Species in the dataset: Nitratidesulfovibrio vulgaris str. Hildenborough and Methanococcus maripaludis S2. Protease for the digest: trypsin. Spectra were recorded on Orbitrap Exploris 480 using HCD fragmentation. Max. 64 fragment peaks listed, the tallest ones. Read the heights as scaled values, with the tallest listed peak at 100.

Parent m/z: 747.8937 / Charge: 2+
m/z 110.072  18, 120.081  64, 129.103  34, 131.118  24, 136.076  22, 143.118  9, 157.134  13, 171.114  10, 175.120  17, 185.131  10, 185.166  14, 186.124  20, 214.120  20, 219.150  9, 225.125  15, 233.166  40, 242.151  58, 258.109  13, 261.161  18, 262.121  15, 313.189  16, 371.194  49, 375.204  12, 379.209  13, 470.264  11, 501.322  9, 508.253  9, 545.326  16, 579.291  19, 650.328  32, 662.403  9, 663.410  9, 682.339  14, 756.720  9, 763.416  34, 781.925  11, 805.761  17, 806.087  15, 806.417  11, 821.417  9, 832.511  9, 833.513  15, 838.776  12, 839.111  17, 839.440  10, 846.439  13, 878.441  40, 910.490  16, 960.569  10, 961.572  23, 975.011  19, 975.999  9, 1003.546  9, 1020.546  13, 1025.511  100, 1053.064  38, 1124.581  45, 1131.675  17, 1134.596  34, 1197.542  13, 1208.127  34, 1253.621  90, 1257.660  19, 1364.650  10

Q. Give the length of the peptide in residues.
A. It contains 13 residues.

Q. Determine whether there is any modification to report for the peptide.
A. No, none.

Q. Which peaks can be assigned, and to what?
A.
175.12 y1
379.21 y3
508.25 y4
579.29 y5
650.33 y6
763.42 y7
878.44 y8
1025.51 y9
1124.58 y10
1253.62 y11
242.15 b2
371.19 b3
470.26 b4
1364.65 y12-NH3
682.34 y12-H2O 2+
225.13 b2-NH3
157.13 internal-LA-CO
185.13 internal-LA
258.11 internal-QE
120.08 imm. F

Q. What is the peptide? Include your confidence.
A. IQEVFDLAAEFGR
How sure: 90%

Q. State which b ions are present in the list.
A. b2, b3 and b4.

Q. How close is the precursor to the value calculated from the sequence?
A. Theory gives m/z 747.8830; the error is then +14.3 ppm.

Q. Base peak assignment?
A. The peak at m/z 1025.511 belongs to y9, i.e. the last 9 residues (FDLAAEFGR), charge 1+.